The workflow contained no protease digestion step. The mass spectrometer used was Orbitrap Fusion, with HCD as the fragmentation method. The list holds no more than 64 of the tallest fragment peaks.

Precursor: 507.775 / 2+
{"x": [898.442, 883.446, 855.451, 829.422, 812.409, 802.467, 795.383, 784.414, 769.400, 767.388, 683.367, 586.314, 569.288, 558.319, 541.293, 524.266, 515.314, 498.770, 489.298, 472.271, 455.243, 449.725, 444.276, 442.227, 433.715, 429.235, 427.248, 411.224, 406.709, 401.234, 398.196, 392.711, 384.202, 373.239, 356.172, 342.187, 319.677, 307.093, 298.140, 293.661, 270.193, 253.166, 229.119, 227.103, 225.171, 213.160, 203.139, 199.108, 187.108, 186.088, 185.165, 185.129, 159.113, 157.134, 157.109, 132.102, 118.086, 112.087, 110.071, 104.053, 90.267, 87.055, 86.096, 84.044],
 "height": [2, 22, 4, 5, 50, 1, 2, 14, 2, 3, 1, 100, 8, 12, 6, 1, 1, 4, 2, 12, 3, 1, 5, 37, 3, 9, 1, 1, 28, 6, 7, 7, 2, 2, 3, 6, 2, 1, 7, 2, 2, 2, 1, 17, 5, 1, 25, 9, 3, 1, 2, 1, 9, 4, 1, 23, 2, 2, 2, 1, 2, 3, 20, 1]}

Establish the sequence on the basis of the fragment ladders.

The 2+ precursor at m/z 507.775 corresponds to a neutral mass of 1013.535 Da.

y series read C-terminus first; origin at water plus a proton (19.018):
y1 132.102: +113.084 = L/I
y2 203.139: +71.037 = A
y4 429.235: +226.096 = possibly E + P (order not shown)
Delta (MH+ - last y): 585.31 = a gap of unknown composition

b ladder, read from the N-terminal end, beginning with a proton (1.007):
b2 270.193: +269.186 = possibly L/I + R (order not shown)
b3 401.234: +131.041 = M
b4 472.271: +71.037 = A
b5 586.314: +114.043 = N
b6 683.367: +97.053 = P
b7 812.409: +129.042 = E
b8 883.446: +71.037 = A
Subtracting water and the last b ion from MH+: 113.09 = L/I

Combined: <269.186>MANPEAL. These steps give only the mass of each gap. Leu and Ile weigh the same, so both are written L.

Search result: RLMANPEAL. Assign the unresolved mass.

RL weighs 269.185, for the gap of 269.186.
Peptide mass: 1013.533 Da (calculated).

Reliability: 0.99
Peaks accounted for: {"586.314": "b5", "812.409": "b7", "442.227": "b8++", "406.709": "b7++", "203.139": "y2", "132.102": "y1", "883.446": "b8", "86.096": "imm. L/I", "227.103": "PE internal", "784.414": "a7", "558.319": "a5", "472.271": "b4", "429.235": "y4", "199.108": "PE-CO internal", "569.288": "b5-NH3", "398.196": "b7-NH3++", "298.140": "PEA internal", "342.187": "b6++", "401.234": "b3", "444.276": "a4", "498.770": "prec-H2O++", "855.451": "a8", "87.055": "imm. N", "433.715": "b8-NH3++", "455.243": "b4-NH3", "253.166": "b2-NH3", "795.383": "b7-NH3", "293.661": "b5++", "270.193": "b2", "373.239": "a3", "112.087": "imm. R-NH3", "411.224": "y4-H2O", "683.367": "b6", "186.088": "AN internal", "185.129": "y2-H2O", "104.053": "imm. M", "84.044": "imm. E-H2O"}